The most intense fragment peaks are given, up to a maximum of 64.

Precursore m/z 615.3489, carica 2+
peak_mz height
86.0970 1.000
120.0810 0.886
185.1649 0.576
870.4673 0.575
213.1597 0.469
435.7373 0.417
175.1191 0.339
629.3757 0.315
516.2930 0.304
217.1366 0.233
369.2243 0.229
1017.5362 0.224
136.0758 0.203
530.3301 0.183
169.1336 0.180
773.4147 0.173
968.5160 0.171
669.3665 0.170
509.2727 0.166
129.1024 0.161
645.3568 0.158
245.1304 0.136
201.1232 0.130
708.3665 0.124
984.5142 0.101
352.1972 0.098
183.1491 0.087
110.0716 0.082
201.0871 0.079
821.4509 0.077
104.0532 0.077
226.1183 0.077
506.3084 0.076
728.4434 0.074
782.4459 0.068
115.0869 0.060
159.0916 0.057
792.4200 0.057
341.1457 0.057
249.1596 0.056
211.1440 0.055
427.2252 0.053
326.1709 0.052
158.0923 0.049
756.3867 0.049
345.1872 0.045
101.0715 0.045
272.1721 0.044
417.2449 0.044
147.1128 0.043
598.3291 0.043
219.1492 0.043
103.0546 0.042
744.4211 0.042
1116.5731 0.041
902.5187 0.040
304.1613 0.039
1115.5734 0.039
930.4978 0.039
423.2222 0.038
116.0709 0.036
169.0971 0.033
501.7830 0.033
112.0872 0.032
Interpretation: LVFPQDLLER (confident, 99%)
Modifications: none; Chemical formula: C57H92N14O16; Precursor mass error: +1.4 ppm; Cleavages seen: 8 of 9; Precursor neutral mass: 1228.683 Da
Fragment annotation:
mz,ion
86.0970,L/I immonium
101.0715,Q immonium
112.0872,R-NH3 immonium
120.0810,F immonium
158.0923,y1-NH3
175.1191,y1
185.1649,a2
213.1597,b2
226.1183,internal PQ
245.1304,internal FP
304.1613,y2
341.1457,internal PQD
417.2449,y3
427.2252,y7-NH3++
435.7373,y7++
509.2727,y8++
530.3301,y4
645.3568,y5
756.3867,y6-NH3
773.4147,y6
870.4673,y7
1017.5362,y8

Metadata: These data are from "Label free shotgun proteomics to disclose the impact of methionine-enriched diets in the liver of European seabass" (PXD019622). Source organism: Dicentrarchus labrax. The protease used was trypsin. Spectra from Q Exactive.